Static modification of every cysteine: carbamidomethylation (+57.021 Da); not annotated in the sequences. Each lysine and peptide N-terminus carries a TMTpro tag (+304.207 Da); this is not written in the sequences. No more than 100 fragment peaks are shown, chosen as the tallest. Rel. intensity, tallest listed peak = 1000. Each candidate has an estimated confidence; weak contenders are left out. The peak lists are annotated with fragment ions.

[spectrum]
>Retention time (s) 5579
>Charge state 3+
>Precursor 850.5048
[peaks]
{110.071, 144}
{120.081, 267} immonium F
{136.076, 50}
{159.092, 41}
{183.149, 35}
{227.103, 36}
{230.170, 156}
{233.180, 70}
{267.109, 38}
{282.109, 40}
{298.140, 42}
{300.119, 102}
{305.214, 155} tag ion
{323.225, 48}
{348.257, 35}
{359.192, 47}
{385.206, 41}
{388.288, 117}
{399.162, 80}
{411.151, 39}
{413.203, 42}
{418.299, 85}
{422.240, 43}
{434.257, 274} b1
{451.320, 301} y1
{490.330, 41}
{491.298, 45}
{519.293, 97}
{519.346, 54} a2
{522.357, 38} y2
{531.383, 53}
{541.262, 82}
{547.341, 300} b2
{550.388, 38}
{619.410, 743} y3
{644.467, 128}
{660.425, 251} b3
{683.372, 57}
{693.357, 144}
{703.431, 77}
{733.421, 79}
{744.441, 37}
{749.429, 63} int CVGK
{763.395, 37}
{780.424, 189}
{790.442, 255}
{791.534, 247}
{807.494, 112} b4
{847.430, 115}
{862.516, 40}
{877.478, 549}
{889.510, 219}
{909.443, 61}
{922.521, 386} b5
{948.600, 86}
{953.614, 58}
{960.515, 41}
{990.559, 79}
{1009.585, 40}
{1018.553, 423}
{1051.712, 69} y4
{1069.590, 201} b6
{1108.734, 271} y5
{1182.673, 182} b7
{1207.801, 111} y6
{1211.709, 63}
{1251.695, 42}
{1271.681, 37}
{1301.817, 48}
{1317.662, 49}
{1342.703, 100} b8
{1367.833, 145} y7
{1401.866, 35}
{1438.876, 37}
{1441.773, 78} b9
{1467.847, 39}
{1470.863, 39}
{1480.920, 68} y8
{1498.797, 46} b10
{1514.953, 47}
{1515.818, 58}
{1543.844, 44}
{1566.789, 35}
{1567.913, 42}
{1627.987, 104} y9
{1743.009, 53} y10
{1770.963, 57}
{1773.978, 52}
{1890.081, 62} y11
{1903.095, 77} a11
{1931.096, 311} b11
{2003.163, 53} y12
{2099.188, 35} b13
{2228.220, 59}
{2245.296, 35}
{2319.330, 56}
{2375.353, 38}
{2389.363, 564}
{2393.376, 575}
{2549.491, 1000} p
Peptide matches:
1) EIIFDFLCVGKPAK: confident, 99%
Mass error: +0.7 ppm; Bonds covered: 13 of 13; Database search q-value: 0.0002; Measured neutral mass: 2548.493 Da; Order not shown by the fragments: none

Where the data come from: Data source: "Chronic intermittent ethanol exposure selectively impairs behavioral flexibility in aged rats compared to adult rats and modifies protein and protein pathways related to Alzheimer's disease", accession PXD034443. The origin of the sample is Rattus norvegicus. Conditions of this sample: material: hippocampus; time: young adult (8 weeks old at start); tmt mix: ethanol gavage and water gavage rats; fraction: 22. Digestion: trypsin. Instrument: Q Exactive HF.